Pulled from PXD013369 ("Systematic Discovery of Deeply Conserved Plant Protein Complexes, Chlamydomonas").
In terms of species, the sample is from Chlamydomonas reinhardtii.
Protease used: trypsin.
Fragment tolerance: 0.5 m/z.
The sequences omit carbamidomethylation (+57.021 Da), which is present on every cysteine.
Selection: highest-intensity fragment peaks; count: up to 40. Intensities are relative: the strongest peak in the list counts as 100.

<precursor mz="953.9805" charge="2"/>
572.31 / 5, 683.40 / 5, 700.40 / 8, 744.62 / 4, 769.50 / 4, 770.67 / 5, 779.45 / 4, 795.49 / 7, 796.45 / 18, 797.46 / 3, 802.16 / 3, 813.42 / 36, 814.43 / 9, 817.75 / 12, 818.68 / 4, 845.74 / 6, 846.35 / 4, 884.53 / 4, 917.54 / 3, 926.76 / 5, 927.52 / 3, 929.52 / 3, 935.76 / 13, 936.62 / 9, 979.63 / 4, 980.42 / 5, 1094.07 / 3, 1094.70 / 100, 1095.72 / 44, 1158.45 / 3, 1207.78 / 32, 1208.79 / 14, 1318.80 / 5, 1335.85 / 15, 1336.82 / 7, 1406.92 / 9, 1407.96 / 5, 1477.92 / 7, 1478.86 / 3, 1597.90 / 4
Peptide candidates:
#1 NDAEAAQLPLDFQALYK: near certain, 99%
Mods: none | Calculated monoisotopic mass: 1905.9472 Da | Cleavages seen: 8 of 16 | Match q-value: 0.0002 | Protein match: Protein kinase domain-containing protein (CHLRE_16g664850v5, A0A2K3CTS3) | Residues: 222-238 | Neutral mass: 1905.946 Da | Residues the ladder does not order: N1-E4, P9-L10, F12-L15, Y16-K17
Identified fragments: 1094.70 -> y(9); 1095.72 -> y(9) isotope; 813.42 -> b(8); 1207.78 -> y(10); 796.45 -> b(8)-NH3; 1335.85 -> y(11); 1208.79 -> y(10) isotope; 1406.92 -> y(12); 814.43 -> b(8) isotope; 700.40 -> b(7); 1336.82 -> y(11) isotope; 795.49 -> b(8)-H2O; 1477.92 -> y(13); 572.31 -> b(6); 1407.96 -> y(12) isotope; 683.40 -> b(7)-NH3; 1318.80 -> y(11)-NH3; 884.53 -> y(7); 769.50 -> y(6); 979.63 -> y(8)-H2O; 1597.90 -> b(15); 1478.86 -> y(13) isotope; 797.46 -> b(8)-NH3 isotope